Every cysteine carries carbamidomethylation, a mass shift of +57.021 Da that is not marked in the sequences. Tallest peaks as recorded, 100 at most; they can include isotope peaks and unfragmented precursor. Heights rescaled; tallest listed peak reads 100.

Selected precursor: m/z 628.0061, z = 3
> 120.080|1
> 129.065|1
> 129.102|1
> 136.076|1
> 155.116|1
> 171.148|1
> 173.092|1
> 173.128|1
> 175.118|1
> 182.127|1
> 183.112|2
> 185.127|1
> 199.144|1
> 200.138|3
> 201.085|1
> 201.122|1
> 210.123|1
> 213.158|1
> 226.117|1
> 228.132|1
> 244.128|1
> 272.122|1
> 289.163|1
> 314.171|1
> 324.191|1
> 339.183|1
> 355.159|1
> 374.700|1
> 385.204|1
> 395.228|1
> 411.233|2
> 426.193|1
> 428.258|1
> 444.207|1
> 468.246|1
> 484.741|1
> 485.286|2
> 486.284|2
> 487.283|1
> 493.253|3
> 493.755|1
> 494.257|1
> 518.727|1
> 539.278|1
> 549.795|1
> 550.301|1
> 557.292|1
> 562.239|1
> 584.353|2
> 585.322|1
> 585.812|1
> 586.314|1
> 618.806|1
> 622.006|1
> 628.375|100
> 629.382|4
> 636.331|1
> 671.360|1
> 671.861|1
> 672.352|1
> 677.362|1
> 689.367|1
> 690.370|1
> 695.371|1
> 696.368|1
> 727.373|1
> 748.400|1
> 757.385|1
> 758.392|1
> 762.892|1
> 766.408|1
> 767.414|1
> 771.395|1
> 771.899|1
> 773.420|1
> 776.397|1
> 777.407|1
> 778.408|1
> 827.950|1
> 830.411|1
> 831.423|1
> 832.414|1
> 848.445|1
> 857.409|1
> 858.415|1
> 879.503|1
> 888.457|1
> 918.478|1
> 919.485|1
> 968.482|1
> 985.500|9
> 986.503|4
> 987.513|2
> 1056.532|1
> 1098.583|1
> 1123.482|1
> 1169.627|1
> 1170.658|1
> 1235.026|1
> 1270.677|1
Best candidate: QVIAEATALPDNNELRK
P(correct): 99%
Modifications: none
Elemental formula: C80H136N24O28
Matched intensity: 25%
Cleavages seen: 9 of 16
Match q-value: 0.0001
Organism: Caenorhabditis elegans
Precursor neutral mass: 1880.996 Da
Annotation: {"773.420": "y6", "888.457": "y7", "985.500": "y8", "493.253": "y8^2", "1098.583": "y9", "549.795": "y9^2", "1169.627": "y10", "585.322": "y10^2", "1270.677": "y11", "671.360": "y12^2", "771.395": "y14^2", "228.132": "b2", "129.102": "y1-H2O", "968.482": "y8-NH3", "484.741": "y8-NH3^2", "727.373": "y13-NH3^2", "762.892": "y14-NH3^2", "210.123": "b2-H2O", "324.191": "b3-NH3", "395.228": "b4-NH3", "695.371": "b7-H2O", "766.408": "b8-H2O", "200.138": "a2", "622.006": "prec-H2O^3", "173.092": "int(AT)", "185.127": "int(IA)", "201.085": "int(AE)", "213.158": "int(VI)", "226.117": "int(ATA-H2O)", "244.128": "int(ATA)", "272.122": "int(AEA)", "314.171": "int(IAE)", "385.204": "int(IAEA)", "493.755": "y8^2 M+1", "494.257": "y8^2 M+2", "550.301": "y9^2 M+1", "671.861": "y12^2 M+1", "696.368": "b7-H2O M+1", "767.414": "b8-H2O M+1", "771.899": "y14^2 M+1", "986.503": "y8 M+1", "987.513": "y8 M+2"}

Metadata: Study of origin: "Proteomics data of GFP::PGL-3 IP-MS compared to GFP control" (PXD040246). The sample was sourced from Caenorhabditis elegans. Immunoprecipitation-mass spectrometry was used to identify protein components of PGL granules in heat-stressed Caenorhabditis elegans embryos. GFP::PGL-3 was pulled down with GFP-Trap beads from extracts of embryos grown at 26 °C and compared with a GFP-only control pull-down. Recorded for this sample: material: embryos; treatment: heat stress (26 °C); extract: GFP-Trap immunoprecipitation. Digested with trypsin. Instrument and fragmentation method: Orbitrap Exploris 480, HCD.